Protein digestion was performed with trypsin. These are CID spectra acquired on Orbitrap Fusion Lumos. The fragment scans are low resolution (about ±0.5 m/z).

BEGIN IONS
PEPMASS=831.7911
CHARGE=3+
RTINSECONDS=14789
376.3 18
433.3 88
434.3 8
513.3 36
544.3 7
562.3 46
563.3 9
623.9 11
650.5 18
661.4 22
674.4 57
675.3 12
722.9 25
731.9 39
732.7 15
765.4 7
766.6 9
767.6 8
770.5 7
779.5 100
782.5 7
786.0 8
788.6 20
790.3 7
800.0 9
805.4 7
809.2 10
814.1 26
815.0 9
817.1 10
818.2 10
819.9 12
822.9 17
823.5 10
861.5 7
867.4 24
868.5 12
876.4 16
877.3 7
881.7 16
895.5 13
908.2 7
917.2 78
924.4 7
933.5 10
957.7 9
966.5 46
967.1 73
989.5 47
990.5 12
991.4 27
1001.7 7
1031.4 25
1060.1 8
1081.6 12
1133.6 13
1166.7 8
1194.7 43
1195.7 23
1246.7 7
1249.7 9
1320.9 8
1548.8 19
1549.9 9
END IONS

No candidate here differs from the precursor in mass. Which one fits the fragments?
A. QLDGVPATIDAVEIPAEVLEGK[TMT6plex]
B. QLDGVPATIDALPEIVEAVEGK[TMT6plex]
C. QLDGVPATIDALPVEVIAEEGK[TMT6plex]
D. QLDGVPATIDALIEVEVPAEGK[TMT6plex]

QLDGVPATIDALPEIVEAVEGK[TMT6plex], candidate B.

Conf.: 99%
Assignments: 433.3 -> y2, 917.2 -> b18(2+), 966.5 -> b19(2+), 562.3 -> y3, 1194.7 -> b12, 513.3 -> b5, 991.4 -> y17(2+), 1031.4 -> b20(2+), 1195.7 -> b12 13C, 661.4 -> y4, 650.5 -> y10(2+), 376.3 -> y1, 881.7 -> b17(2+), 895.5 -> b9, 1081.6 -> b11, 933.5 -> y16-H2O(2+), 817.1 -> b16(2+), 957.7 -> b19-H2O(2+), 800.0 -> y13(2+), 563.3 -> y3 13C, 434.3 -> y2 13C, 1166.7 -> a12, 782.5 -> b8, 544.3 -> y3-H2O, 908.2 -> b18-H2O(2+), 765.4 -> b8-NH3, 861.5 -> y6